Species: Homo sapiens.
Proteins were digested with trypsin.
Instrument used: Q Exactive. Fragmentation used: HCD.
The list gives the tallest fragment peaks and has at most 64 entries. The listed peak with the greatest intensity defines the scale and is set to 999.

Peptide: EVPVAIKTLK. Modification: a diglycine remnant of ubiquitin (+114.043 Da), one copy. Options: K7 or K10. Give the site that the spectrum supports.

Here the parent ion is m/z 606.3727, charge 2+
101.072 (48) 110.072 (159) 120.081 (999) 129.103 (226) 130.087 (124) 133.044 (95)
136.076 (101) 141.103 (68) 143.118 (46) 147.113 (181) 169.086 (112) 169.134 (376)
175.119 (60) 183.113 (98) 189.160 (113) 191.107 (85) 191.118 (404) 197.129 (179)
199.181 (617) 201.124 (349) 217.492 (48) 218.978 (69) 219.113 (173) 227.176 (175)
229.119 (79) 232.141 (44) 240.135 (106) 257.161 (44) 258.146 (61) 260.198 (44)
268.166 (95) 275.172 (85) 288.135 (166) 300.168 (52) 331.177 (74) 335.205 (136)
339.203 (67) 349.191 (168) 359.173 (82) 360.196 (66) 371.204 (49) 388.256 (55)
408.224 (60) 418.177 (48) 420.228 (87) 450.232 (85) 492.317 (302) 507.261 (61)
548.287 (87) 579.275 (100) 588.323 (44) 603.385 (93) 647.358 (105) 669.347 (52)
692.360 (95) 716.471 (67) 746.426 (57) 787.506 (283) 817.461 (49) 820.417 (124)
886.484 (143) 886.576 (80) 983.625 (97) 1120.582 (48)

The modification must be on K7, not on K10, to fit y_1 at 147.113 and y_2 at 260.198. The modification lies on K7, hence EVPVAIK[GG]TLK.

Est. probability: 99%
Marked peaks:
147.113	y_1
260.198	y_2
603.385	y_4
716.471	y_5
787.506	y_6
886.576	y_7
983.625	y_8
492.317	y_8^2
229.119	b_2
129.103	y_1-H2O
130.087	y_1-NH3
201.124	a_2